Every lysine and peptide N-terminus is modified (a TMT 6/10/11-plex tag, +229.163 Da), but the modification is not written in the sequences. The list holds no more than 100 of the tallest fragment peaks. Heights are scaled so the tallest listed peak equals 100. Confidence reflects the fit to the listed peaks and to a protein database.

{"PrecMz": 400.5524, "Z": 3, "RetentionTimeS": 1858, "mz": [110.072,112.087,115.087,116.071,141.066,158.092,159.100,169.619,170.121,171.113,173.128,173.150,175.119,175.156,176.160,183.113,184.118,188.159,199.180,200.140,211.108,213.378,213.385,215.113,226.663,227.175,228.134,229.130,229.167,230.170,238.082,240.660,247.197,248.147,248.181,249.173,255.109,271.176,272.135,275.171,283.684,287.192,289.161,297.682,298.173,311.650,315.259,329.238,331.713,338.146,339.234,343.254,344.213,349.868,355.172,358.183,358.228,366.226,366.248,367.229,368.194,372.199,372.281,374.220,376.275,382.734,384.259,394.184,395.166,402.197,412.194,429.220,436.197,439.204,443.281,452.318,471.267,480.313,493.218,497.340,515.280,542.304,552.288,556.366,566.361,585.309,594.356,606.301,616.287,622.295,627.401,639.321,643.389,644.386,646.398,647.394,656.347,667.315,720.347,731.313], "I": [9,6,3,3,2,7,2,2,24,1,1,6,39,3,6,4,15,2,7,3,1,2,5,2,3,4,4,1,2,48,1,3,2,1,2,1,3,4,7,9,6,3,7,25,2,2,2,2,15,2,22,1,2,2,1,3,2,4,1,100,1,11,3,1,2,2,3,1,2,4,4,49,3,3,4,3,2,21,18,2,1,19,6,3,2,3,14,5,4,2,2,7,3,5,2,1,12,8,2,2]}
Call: HLNLGM[Oxidation]NR
Confidence: 99%
Elemental formula: C47[13C]4H87N16[15N]O14S; Calculated monoisotopic mass: 1198.6444 Da; Mass error: -7.5 ppm; Share of listed intensity explained: 66%; Bond coverage: 7 of 7; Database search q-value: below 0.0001; Taxon: Equus caballus; Observed mass: 1198.635 Da; Residues the ladder does not order: none
Annotation: {"b(1)": 367.229, "y(4)-64": 429.220, "whole tag": 230.170, "y(1)": 175.119, "b(3)^2": 297.682, "a(1)": 339.234, "b(2)": 480.313, "y(5)-64": 542.304, "y(4)": 493.218, "b(1)^2": 184.118, "b(3)": 594.356, "y(6)-64": 656.347, "y(3)-64": 372.199, "imm H": 110.072, "y(2)": 289.161, "y(2)-17": 272.135, "y(1)-17": 158.092, "imm R-17": 112.087, "y(5)": 606.301, "internal LN": 228.134, "internal LN-28": 200.140, "b(2)^2": 240.660, "a(2)": 452.318, "y(3)": 436.197, "y(6)": 720.347, "a(3)": 566.361, "b(5)^2": 382.734, "b(5)-17^2": 374.220, "internal LG": 171.113}

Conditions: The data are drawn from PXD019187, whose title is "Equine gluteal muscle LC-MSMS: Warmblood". In terms of species, the sample is from Equus caballus. The study asks which molecular changes drive myofibrillar myopathy (MFM) in Warmblood horses. Gluteus medius biopsies from 5 MFM and 4 control Warmblood horses were profiled by TMT10 quantitative proteomics alongside a separate mRNA-seq dataset. The digestion used trypsin. Spectra from Q Exactive HF.